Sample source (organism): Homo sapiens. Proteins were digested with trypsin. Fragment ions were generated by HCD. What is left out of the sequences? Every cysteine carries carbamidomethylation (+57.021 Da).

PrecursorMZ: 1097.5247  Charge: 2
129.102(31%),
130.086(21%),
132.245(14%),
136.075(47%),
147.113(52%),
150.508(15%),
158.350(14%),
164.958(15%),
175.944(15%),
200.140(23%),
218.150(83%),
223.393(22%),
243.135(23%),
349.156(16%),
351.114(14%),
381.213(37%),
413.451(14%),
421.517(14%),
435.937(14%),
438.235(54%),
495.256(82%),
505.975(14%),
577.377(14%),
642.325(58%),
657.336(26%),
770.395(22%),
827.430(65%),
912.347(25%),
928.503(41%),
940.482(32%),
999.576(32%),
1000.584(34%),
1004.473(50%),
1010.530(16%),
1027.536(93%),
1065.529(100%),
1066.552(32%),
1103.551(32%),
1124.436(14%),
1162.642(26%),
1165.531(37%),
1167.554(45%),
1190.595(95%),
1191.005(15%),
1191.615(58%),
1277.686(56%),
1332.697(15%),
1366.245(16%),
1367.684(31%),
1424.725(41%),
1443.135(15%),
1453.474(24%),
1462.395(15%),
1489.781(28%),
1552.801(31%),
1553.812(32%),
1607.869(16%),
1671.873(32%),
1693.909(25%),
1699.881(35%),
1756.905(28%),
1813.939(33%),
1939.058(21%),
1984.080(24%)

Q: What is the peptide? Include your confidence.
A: IEEREGITVYSM[+15.9949]QFGGYAK, probability 0.99

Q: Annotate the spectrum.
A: 1065.529: precursor-CH4SO^2, 1190.595: b10, 1027.536: b9, 218.150: y2, 495.256: y5, 827.430: b7, 642.325: y6, 438.235: y4, 147.113: y1, 136.075: Imm-Y, 381.213: y3, 129.102: y1-H2O, 243.135: b2, 200.140: y2-H2O, 130.086: y1-NH3

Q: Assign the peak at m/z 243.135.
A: Ion b2 is the peak at m/z 243.135: the first 2 residues (IE), charge 1+.

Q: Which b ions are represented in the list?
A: b2, b7, b9 and b10.